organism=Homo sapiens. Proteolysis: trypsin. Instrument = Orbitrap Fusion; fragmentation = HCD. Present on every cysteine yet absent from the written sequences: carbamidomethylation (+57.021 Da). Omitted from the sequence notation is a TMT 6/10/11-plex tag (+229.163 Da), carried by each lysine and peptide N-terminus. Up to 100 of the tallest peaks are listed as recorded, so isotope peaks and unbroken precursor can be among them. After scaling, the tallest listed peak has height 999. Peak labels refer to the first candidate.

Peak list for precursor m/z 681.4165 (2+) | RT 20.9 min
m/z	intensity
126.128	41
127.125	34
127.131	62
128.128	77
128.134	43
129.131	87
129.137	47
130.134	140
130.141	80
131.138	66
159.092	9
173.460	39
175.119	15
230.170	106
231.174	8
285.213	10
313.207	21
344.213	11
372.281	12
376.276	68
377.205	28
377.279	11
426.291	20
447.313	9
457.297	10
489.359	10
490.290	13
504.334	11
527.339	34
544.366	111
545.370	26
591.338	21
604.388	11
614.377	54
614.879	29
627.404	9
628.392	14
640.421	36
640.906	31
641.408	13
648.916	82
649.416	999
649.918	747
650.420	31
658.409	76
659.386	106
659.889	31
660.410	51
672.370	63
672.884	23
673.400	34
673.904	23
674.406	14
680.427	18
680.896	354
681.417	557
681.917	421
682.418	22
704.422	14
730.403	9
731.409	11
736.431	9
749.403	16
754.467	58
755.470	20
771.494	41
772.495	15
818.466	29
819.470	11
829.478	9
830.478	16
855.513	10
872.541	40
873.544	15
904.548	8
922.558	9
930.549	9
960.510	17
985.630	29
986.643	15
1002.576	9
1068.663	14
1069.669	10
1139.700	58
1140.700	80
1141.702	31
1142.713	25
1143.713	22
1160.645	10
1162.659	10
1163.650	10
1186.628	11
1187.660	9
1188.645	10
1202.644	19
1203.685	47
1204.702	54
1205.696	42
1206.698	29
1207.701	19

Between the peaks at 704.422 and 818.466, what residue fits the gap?
A residue mass of 114.043, that of asparagine (N), matches the observed gap of 114.044.

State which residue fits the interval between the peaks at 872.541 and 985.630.
The gap comes to 113.089. The residue that fits is leucine or isoleucine (L/I), residue mass 113.084.

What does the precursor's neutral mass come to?
1360.818 Da, obtained as 2 × (m/z − 1.00728).

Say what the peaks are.
376.276 -> y1, 447.313 -> y2, 544.366 -> y3, 658.409 -> y4, 771.494 -> y5, 872.541 -> y6, 985.630 -> y7, 377.205 -> b1, 490.290 -> b2, 591.338 -> b3, 704.422 -> b4, 818.466 -> b5, 527.339 -> y3-NH3, 754.467 -> y5-NH3, 855.513 -> y6-NH3, 426.291 -> b2-CH4SO, 640.421 -> b4-CH4SO, 922.558 -> b7-CH4SO, 649.416 -> precursor-CH4SO²⁺, 681.417 -> precursor²⁺, 230.170 -> intact tag, 126.128 -> tag reporter, 127.125 -> tag reporter, 127.131 -> tag reporter, 128.128 -> tag reporter, 128.134 -> tag reporter, 129.131 -> tag reporter, 129.137 -> tag reporter, 130.134 -> tag reporter, 130.141 -> tag reporter, 131.138 -> tag reporter, 231.174 -> intact tag M+1, 377.279 -> y1 M+1, 545.370 -> y3 M+1, 649.918 -> precursor-CH4SO²⁺ M+1, 650.420 -> precursor-CH4SO²⁺ M+2, 681.917 -> precursor²⁺ M+1, 682.418 -> precursor²⁺ M+2, 755.470 -> y5-NH3 M+1, 772.495 -> y5 M+1, 819.470 -> b5 M+1, 873.544 -> y6 M+1

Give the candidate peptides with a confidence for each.
M[+15.9949]LTINPAK (confidence 0.99)

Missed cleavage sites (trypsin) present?
Missed cleavages: none.

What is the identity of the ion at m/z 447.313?
The peak at m/z 447.313 comes from y2, that is, the last 2 residues (AK), charge 1+.